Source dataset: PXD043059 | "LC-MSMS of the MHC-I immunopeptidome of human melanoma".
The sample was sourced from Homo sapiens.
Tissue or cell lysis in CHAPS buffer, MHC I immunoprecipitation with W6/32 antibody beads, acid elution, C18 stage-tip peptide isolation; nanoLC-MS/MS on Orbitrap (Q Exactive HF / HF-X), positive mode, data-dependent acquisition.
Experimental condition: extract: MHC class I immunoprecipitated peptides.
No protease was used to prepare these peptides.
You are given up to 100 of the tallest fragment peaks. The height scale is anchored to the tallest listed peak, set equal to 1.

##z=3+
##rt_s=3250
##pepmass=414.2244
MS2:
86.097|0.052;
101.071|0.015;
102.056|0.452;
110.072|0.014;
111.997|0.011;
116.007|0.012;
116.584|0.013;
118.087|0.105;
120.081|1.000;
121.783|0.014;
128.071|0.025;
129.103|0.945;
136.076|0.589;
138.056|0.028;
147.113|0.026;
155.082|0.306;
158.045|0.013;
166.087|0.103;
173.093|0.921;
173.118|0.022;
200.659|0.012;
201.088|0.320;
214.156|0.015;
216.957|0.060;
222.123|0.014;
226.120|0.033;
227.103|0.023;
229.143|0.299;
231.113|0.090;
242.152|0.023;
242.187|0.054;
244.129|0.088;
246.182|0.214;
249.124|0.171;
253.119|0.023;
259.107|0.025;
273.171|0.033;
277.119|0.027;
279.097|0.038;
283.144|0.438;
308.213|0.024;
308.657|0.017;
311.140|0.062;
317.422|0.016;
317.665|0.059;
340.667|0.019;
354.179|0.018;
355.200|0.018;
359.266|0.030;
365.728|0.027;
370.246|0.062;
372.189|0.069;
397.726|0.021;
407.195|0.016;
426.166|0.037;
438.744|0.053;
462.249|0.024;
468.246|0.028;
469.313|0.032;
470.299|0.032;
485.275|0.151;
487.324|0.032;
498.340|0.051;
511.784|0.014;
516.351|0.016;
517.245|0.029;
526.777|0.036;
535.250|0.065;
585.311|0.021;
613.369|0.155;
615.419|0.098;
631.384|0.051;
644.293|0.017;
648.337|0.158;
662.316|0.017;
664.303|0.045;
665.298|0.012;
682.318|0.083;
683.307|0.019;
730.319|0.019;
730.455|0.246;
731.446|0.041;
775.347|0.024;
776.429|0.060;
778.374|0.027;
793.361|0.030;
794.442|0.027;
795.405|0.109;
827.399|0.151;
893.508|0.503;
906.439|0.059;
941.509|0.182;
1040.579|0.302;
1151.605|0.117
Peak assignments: 120.081 -> imm(F), 173.093 -> a2, 136.076 -> imm(Y), 893.508 -> y7, 102.056 -> imm(E), 283.144 -> int. FY-CO, 201.088 -> b2, 1040.579 -> y8, 730.455 -> y6, 246.182 -> y2, 249.124 -> int. EF-CO, 485.275 -> int. DKQL, 1151.605 -> y9-H2O, 118.087 -> y1, 615.419 -> y5, 244.129 -> int. DK, 372.189 -> int. DKQ, 535.250 -> int. YDKQ, 311.140 -> int. FY, 370.246 -> int. KQL, 242.187 -> int. LK, 438.744 -> y7-NH3^2+, 86.097 -> imm(L/I), 498.340 -> int. KQLK, 279.097 -> int. YD, 426.166 -> int. FYD, 487.324 -> y4, 470.299 -> y4-NH3, 469.313 -> y4-H2O, 359.266 -> y3, 277.119 -> int. EF, 365.728 -> y6^2+, 259.107 -> int. EF-H2O, 308.213 -> y5^2+, 242.152 -> int. QL, 585.311 -> y9^2+, 407.195 -> int. YDK, 101.071 -> imm(Q), 214.156 -> int. QL-CO, 511.784 -> y8-H2O^2+
ID: AEFYDKQLKV
Certainty: secure, 99%
Molecular formula: C58H89N13O17
Share of listed intensity explained: 64%
Bonds covered: 9 of 9
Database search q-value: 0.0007
From protein: Zinc finger FYVE domain-containing protein 21 (ZFYVE21, Q9BQ24)
Location: 107-116
Organism: Homo sapiens
Measured neutral mass: 1239.651 Da
Order not shown by the fragments: none